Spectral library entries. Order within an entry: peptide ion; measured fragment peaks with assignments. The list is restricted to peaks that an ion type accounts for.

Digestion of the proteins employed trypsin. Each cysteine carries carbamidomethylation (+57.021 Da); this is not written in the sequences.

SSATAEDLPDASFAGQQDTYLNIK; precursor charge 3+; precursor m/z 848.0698
175.071[14.7] "b2+"
186.087[31.8] "internal GQ"
200.139[20.3] "internal LN-CO"
201.086[13.5] "internal AE"
213.087[55.8] "internal PD"
228.098[40.6] "b3-H2O+"
228.134[20.3] "internal LN"
246.108[14.6] "b3+"
260.197[36.4] "y2+"
284.124[43.7] "internal PDA"
316.114[21.6] "internal AED"
329.145[25.6] "b4-H2O+"
347.155[23.3] "b4+"
357.213[20.9] "y3-NH3+"
371.156[17.2] "internal PDAS"
374.239[67.1] "y3+"
400.183[26.5] "b5-H2O+"
417.162[12.1] "internal TAED"
487.323[44.4] "y4+"
529.224[12.6] "b6-H2O+"
589.261[15.5] "internal PDASFA"
644.250[12.2] "b7-H2O+"
650.386[38.3] "y5+"
662.265[31.1] "b7+"
751.438[38.5] "y6+"
757.335[46.1] "b8-H2O+"
775.347[42.7] "b8+"
866.459[64.5] "y7+"
977.499[29.6] "y8-NH3+"
994.521[58.4] "y8+"
1105.538[15.3] "y9-NH3+"
1127.476[28.0] "b12-H2O+"
1128.495[15.4] "b12-H2O+ isotope"
1162.581[18.2] "y10-NH3+"
1179.595[100.0] "y10+"
1250.628[44.6] "y11+"
1397.704[13.2] "y12+"
1484.731[12.6] "y13+"
Assignment confidence: confident, 99%

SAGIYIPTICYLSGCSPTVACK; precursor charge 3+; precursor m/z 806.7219
171.113[12.9] "internal GI"
181.097[30.3] "internal PT-H2O"
199.108[20.4] "internal PT"
201.124[6.6] "internal LS"
216.098[51.5] "b3+"
232.075[7.5] "internal AC"
249.159[20.1] "internal IY-CO"
274.122[9.5] "internal IC"
277.154[14.9] "internal IY"
294.181[23.1] "internal IPT-H2O"
296.106[17.4] "internal CY-CO"
301.187[46.4] "a4+"
305.090[7.0] "internal SGC"
307.143[47.6] "y2+"
311.171[29.0] "b4-H2O+"
312.194[12.4] "internal IPT"
324.101[18.2] "internal CY"
329.182[40.0] "b4+"
334.175[15.7] "internal GIY"
369.213[5.9] "internal PTVA"
378.180[65.4] "y3+"
437.184[23.7] "internal ICY"
464.251[17.7] "a5+"
472.223[21.1] "internal PTIC"
474.234[38.6] "b5-H2O+"
477.249[22.4] "y4+"
492.245[40.3] "b5+"
524.218[6.6] "internal CYLS"
577.335[17.6] "a6+"
587.319[16.8] "b6-H2O+"
605.329[28.8] "b6+"
635.286[18.7] "internal PTICY"
675.349[71.3] "y6+"
748.372[16.5] "internal PTICYL"
762.382[47.1] "y7+"
916.507[6.2] "b9+"
922.413[20.8] "y8+"
979.433[63.2] "y9+"
1066.465[100.0] "y10+"
1076.538[6.1] "b10+"
1179.549[30.4] "y11+"
1342.615[18.6] "y12+"
1502.641[15.8] "y13+"
Assignment confidence: confident, 99%